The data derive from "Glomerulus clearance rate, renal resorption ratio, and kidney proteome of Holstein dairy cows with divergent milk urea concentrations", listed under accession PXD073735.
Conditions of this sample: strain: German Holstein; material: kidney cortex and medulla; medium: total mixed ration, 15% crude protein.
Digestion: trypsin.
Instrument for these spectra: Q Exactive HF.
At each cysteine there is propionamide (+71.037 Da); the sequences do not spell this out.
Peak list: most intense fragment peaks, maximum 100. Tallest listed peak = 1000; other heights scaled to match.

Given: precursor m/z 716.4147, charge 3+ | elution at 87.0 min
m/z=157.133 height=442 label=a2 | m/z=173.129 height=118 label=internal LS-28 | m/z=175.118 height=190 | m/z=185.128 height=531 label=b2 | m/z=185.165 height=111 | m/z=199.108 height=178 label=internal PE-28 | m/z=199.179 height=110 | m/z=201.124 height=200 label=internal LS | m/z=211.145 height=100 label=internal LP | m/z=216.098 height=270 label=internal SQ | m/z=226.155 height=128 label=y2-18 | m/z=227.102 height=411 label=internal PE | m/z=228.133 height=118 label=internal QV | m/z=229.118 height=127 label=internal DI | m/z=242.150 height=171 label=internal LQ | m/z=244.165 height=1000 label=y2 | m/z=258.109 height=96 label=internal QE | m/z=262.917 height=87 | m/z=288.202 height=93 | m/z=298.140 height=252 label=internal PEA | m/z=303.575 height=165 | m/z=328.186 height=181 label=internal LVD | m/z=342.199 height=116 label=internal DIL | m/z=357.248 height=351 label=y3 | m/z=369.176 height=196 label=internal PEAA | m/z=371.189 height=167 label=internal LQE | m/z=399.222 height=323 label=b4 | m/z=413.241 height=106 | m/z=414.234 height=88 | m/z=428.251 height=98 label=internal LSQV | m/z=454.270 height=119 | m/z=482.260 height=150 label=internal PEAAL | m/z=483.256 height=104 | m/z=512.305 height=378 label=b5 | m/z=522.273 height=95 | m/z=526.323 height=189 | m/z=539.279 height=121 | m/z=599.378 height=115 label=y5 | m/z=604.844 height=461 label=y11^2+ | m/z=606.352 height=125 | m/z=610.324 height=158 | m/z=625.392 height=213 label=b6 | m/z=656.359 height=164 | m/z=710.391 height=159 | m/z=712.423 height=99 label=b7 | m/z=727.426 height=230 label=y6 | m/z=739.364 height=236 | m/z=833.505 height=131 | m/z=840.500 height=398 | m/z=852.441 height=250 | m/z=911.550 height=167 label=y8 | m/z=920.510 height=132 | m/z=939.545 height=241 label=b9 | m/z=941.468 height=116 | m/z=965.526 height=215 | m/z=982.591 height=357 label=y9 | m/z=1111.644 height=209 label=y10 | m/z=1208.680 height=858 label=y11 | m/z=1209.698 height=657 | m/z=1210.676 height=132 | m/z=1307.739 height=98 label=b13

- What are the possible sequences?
  ALVDILSQVPEAALQEILPK
Conf.: almost certain
Alternative assignments: none

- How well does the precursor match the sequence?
  We calculate m/z 716.4156, so the error is -1.2 ppm.